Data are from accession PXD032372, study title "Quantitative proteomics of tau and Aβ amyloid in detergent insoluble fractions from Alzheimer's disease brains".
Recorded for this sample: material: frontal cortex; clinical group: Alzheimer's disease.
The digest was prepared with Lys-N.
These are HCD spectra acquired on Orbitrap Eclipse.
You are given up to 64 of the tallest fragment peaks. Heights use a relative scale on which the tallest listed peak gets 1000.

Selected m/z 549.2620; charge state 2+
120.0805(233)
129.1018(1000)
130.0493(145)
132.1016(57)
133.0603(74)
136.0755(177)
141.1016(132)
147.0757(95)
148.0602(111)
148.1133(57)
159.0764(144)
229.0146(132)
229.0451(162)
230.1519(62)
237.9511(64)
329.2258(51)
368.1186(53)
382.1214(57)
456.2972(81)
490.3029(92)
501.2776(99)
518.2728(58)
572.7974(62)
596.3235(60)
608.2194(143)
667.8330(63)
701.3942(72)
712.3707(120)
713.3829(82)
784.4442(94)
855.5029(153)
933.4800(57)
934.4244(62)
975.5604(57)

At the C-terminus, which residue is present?
E (glutamate).

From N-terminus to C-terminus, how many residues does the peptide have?
It has 9 residues.

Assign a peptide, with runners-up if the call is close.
{"KTFLPEM(+15.99)SE": "confident"}

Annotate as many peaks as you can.
Imm-F (120.0805), y1-H2O (130.0493), y5 (608.2194), y1 (148.0602), b4 (490.3029), b2 (230.1519), y3 (382.1214)

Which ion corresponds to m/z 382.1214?
Ion y3 is the peak at m/z 382.1214: the last 3 residues (MSE), charge 1+.

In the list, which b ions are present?
b2 and b4.

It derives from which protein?
NADH dehydrogenase [ubiquinone] 1 alpha subcomplex subunit 10, mitochondrial (NDUFA10, O95299), residues 243 to 251.